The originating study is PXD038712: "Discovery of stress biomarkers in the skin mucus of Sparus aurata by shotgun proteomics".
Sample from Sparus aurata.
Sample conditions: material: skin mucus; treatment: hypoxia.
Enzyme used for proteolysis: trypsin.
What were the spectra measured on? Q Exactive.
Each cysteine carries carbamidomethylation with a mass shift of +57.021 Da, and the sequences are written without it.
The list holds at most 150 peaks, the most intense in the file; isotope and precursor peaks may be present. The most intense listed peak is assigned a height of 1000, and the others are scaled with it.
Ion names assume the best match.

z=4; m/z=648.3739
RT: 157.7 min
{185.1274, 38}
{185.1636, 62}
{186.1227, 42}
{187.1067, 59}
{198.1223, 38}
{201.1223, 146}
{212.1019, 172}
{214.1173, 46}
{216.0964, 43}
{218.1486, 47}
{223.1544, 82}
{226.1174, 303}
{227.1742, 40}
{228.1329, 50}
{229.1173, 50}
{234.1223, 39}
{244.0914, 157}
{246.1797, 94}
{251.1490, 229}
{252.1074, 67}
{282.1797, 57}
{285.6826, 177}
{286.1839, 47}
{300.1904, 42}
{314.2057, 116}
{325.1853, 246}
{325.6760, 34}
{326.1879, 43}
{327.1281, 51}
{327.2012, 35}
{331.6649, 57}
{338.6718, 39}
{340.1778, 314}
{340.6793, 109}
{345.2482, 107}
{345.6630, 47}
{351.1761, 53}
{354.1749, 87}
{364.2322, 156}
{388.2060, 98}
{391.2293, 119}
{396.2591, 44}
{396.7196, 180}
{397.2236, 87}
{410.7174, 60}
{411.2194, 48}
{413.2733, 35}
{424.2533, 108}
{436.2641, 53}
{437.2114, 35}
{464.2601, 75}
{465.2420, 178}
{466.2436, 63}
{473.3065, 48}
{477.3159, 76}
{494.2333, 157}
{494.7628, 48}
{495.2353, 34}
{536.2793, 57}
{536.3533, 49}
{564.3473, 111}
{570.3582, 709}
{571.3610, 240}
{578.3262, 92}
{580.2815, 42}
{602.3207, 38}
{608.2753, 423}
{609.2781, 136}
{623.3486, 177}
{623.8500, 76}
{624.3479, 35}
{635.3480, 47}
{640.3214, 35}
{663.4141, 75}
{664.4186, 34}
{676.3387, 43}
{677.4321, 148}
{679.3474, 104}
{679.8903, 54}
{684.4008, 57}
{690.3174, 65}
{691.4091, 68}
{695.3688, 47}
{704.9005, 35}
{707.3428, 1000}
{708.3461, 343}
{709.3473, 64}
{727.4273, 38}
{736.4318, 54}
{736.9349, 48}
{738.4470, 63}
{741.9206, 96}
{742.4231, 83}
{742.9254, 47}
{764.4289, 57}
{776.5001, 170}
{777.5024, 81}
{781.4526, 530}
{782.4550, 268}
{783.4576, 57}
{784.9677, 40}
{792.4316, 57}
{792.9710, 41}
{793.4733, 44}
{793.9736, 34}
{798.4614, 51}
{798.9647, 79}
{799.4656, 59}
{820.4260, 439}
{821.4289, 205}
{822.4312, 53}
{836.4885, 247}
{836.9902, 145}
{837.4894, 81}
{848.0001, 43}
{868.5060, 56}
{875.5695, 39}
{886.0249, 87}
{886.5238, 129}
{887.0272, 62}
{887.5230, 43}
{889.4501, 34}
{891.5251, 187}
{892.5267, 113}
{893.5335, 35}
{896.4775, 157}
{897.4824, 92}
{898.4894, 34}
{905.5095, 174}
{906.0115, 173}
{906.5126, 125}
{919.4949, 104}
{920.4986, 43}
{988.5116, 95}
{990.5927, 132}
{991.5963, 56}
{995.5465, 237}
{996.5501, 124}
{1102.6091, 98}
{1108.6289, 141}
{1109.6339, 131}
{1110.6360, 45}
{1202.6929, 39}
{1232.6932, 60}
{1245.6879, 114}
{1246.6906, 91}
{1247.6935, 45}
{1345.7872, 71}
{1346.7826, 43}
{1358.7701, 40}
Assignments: 246.1797 -> y2 +VK, 345.2482 -> y3 +V, 473.3065 -> y4 +Q, 570.3582 -> y5 +P, 285.6826 -> y5²⁺, 684.4008 -> y6 +N, 781.4526 -> y7 +P, 391.2293 -> y7²⁺, 896.4775 -> y8 +D, 995.5465 -> y9 +V, 1108.6289 -> y10 +L, 1245.6879 -> y11 +H, 623.3486 -> y11²⁺, 1358.7701 -> y12 +L, 679.8903 -> y12²⁺, 736.4318 -> y13²⁺ +L, 792.9710 -> y14²⁺ +L, 836.4885 -> y15²⁺ +S, 886.0249 -> y16²⁺ +V, 244.0914 -> b2 +DQ, 494.2333 -> b4 +IH, 608.2753 -> b5 +N, 707.3428 -> b6 +V, 354.1749 -> b6²⁺, 820.4260 -> b7 +L, 410.7174 -> b7²⁺, 919.4949 -> b8 +V, 1232.6932 -> b11 +SLL, 1345.7872 -> b12 +L, 741.9206 -> b13²⁺ +H, 798.4614 -> b14²⁺ +L, 848.0001 -> b15²⁺ +V, 905.5095 -> b16²⁺ +D, 764.4289 -> y7-NH3, 727.4273 -> y13-H2O²⁺, 690.3174 -> b6-NH3, 345.6630 -> b6-NH3²⁺, 988.5116 -> b9-H2O, 494.7628 -> b9-H2O²⁺, 216.0964 -> a2, 580.2815 -> a5, 679.3474 -> a6, 792.4316 -> a7, 186.1227 -> NV-CO internal, 187.1067 -> VS internal, 198.1223 -> PQ-CO internal, 201.1223 -> SL internal, 212.1019 -> PN internal, 214.1173 -> NV internal, 223.1544 -> IH-CO internal, 226.1174 -> PQ internal, 227.1742 -> LL internal, 228.1329 -> QV internal, 251.1490 -> IH internal, 252.1074 -> HN internal, 282.1797 -> LVS-H2O internal, 300.1904 -> LVS internal, 314.2057 -> SLL internal, 325.1853 -> PQV internal, 327.1281 -> DPN internal, 327.2012 -> NVL internal, 351.1761 -> HNV internal, 364.2322 -> LLH internal, 413.2733 -> LVSL internal, 424.2533 -> PQVV internal, 437.2114 -> PNPQ internal, 464.2601 -> IHNV internal, 465.2420 -> HLVD internal, 477.3159 -> LLLH internal, 536.2793 -> PNPQV internal, 635.3480 -> PNPQVV internal, 286.1839 -> y5²⁺ 13C, 326.1879 -> PQV internal 13C, 411.2194 -> b7²⁺ 13C, 466.2436 -> HLVD internal 13C, 495.2353 -> b4 13C, 571.3610 -> y5 13C, 609.2781 -> b5 13C, 623.8500 -> y11²⁺ 13C, 624.3479 -> y11²⁺ 13C2, 708.3461 -> b6 13C, 709.3473 -> b6 13C2, 736.9349 -> y13²⁺ 13C, 742.4231 -> b13²⁺ 13C, 742.9254 -> b13²⁺ 13C2, 782.4550 -> y7 13C, 783.4576 -> y7 13C2, 793.4733 -> y14²⁺ 13C, 793.9736 -> y14²⁺ 13C2, 798.9647 -> b14²⁺ 13C, 799.4656 -> b14²⁺ 13C2, 821.4289 -> b7 13C, 822.4312 -> b7 13C2, 836.9902 -> y15²⁺ 13C, 837.4894 -> y15²⁺ 13C2, 886.5238 -> y16²⁺ 13C, 887.0272 -> y16²⁺ 13C2, 887.5230 -> y16²⁺ 13C3, 897.4824 -> y8 13C, 898.4894 -> y8 13C2, 906.0115 -> b16²⁺ 13C, 906.5126 -> b16²⁺ 13C2, 920.4986 -> b8 13C, 996.5501 -> y9 13C, 1109.6339 -> y10 13C, 1110.6360 -> y10 13C2, 1246.6906 -> y11 13C, 1247.6935 -> y11 13C2, 1346.7826 -> b12 13C
Top hit: DQIHNVLVSLLLHLVDPNPQVVK (very high)
Modified residues: none | Calculated mass: 2589.4643 Da | Explained intensity: 80% | Backbone bonds with an ion: 19 of 22 | Species: Sparus aurata | Neutral mass: 2589.466 Da | Order taken from the database: D1-Q2, I3-H4, V22-K23